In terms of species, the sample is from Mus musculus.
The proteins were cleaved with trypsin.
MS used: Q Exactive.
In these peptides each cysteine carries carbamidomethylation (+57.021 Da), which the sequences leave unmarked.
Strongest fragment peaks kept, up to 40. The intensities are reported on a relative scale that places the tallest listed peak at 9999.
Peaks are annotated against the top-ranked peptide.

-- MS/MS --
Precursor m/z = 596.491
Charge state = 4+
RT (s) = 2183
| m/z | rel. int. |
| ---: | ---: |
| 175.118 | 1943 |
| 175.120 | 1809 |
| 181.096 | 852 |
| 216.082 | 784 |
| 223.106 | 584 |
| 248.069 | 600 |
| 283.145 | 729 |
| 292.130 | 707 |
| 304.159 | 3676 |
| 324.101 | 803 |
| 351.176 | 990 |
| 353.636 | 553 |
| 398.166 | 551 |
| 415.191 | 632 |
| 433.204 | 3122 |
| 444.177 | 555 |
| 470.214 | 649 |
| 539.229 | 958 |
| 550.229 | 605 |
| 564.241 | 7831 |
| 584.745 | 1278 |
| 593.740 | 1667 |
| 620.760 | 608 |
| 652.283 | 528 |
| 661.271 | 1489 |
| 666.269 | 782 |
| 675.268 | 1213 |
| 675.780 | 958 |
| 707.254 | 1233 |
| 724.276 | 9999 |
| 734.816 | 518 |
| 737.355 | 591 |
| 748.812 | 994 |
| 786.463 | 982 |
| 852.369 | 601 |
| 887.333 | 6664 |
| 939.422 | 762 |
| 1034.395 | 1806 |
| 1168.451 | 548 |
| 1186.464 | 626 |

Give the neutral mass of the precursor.
The calculation (m/z − 1.00728) × 4 returns 2381.935 Da.

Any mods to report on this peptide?
No modifications to list.

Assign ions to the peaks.
175.118 (y1+); 248.069 (internal SC); 304.159 (y2+); 324.101 (internal YC); 351.176 (b3+); 353.636 (y5-H2O++); 398.166 (internal SYF); 415.191 (y3-H2O+); 433.204 (y3+); 444.177 (y6++); 470.214 (b8++); 550.229 (b9++); 564.241 (y4+); 584.745 (b10-H2O++); 593.740 (b10++); 666.269 (b11-H2O++); 675.268 (b11++); 707.254 (y5-NH3+); 724.276 (y5+); 737.355 (b6+); 748.812 (b12++); 852.369 (b7+); 887.333 (y6+); 939.422 (b8+); 1034.395 (y7+); 1168.451 (b10-H2O+); 1186.464 (b10+)

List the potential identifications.
VNHKEEDSCSYFYCMEER, 99%